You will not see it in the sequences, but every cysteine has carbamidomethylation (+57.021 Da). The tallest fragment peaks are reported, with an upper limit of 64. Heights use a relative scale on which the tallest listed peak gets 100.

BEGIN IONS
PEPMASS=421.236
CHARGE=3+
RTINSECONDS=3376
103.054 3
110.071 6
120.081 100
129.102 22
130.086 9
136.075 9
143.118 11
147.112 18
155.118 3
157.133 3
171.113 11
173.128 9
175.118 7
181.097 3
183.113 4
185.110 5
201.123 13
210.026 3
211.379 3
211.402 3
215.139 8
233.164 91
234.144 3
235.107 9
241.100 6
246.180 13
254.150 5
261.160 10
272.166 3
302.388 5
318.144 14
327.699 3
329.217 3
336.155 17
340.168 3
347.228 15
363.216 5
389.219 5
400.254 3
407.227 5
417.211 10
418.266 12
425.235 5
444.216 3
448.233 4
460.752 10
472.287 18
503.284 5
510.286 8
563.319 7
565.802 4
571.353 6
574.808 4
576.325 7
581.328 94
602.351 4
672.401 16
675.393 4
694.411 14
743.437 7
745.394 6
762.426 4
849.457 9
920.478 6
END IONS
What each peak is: 175.118: y1 | 448.233: y3 | 576.325: y4 | 675.393: y5 | 762.426: y6 | 849.457: y7 | 425.235: y7^2 | 460.752: y8^2 | 510.286: y9^2 | 574.808: y10^2 | 745.394: y6-17 | 565.802: y10-18^2 | 215.139: a2
Call: IEVASSVKLCR
How sure: probable
Chemical formula: C53H96N16O17S
Monoisotopic mass: 1260.6860 Da
Share of listed intensity explained: 11%
Precursor neutral mass: 1260.686 Da
Probably mixed in: VATVSLPR, charge 2, m/z 421.76; its peaks: 171.113: b2 | 472.287: y4 | 571.353: y5 | 672.401: y6 | 743.437: y7

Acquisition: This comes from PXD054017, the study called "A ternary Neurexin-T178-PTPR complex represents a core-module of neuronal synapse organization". Species in the dataset: Mus musculus and Rattus norvegicus. Recorded for this sample: material: brain membrane fraction; treatment: none (input membranes); method: Q Exactive HF-X, HCD top25. Digest: trypsin. Spectra were acquired by HCD fragmentation.